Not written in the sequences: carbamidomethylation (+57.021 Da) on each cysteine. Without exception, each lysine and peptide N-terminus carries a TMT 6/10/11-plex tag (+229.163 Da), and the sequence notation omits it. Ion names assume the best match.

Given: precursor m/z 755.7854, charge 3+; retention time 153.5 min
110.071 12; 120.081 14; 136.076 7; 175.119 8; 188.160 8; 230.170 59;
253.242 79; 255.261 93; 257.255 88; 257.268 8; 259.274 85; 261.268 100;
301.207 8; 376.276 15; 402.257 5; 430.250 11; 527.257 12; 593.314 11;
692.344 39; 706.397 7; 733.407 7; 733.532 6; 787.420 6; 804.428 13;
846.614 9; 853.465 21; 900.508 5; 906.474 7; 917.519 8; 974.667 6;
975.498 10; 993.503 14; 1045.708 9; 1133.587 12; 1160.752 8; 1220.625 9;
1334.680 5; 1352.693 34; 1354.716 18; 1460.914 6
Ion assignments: 120.081 (imm F), 230.170 (whole tag), 301.207 (b1), 376.276 (y1), 402.257 (a2), 430.250 (b2), 692.344 (b4), 733.532 (y2), 787.420 (b5-18), 846.614 (y3), 906.474 (b6), 974.667 (y4), 975.498 (b7-18), 993.503 (b7), 1045.708 (y5), 1220.625 (b9), 1460.914 (y9)
Proposed sequence: AEFDLTSLNAQLKK, firm
Formula: C94[13C]12H176N21[15N]3O29
Precursor error: -0.2 ppm
Bond coverage: 11 of 13
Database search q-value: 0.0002
Taxon: Mytilus galloprovincialis
Order taken from the database: F3-D4, L8-N9
Further peaks fit a co-eluting peptide: FSEIFIPGSQR (2+), giving 175.119 (y1), 593.314 (b3), 706.397 (b4), 804.428 (y7), 853.465 (b5), 917.519 (y8), 1133.587 (y10)

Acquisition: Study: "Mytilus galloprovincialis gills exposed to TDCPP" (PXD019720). Source species: Mytilus galloprovincialis. Sample conditions: run type: fraction series; material: gills; mixed conditions: control, solvent control (acetone) and TDCPP 10 µg/L at 7 and 28 days; extract: high pH reversed-phase peptide fraction; fraction: fraction 7. Protease for the digest: trypsin. Run on LTQ Orbitrap Elite.